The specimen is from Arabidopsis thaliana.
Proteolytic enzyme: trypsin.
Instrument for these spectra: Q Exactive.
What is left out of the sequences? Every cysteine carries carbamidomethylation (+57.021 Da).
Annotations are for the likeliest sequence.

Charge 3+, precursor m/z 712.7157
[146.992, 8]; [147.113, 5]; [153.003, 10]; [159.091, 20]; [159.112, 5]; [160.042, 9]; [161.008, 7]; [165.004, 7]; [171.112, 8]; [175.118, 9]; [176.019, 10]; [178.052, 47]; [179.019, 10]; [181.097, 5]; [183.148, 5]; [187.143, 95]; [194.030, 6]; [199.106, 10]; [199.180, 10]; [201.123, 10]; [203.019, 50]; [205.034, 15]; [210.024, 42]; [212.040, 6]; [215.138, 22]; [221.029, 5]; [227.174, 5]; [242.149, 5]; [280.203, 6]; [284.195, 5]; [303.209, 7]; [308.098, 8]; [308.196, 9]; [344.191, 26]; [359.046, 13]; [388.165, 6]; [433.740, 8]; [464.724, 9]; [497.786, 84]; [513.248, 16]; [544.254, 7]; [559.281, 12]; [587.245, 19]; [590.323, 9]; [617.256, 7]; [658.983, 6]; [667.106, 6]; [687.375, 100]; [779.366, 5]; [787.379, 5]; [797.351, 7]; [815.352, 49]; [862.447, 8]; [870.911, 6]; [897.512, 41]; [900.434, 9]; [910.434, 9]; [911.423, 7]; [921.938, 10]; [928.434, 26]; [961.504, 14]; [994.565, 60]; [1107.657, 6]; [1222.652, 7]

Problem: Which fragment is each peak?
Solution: 147.113 is y1+ | 303.209 is y2+ | 590.323 is y5+ | 687.375 is y6+ | 344.191 is y6++ | 897.512 is y8+ | 994.565 is y9+ | 497.786 is y9++ | 1107.657 is y10+ | 862.447 is y15++ | 961.504 is y17++ | 215.138 is b2+ | 187.143 is a2+ | 284.195 is a3+ | 171.112 is internal-PT-CO | 181.097 is internal-PT-H2O | 199.106 is internal-PT | 308.196 is internal-LPP | 587.245 is internal-PTWSD | 159.091 is immonium W

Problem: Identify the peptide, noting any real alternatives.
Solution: TLPTWSDIDLPPIPSAERK (firm, 99%)

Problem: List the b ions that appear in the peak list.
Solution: b2.

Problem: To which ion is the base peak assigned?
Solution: Identity of m/z 687.375: y6+ - the last 6 residues (PSAERK), charge 1+.

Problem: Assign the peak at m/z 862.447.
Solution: m/z 862.447 is assigned as y15++, that is, the last 15 residues (WSDIDLPPIPSAERK), charge 2+.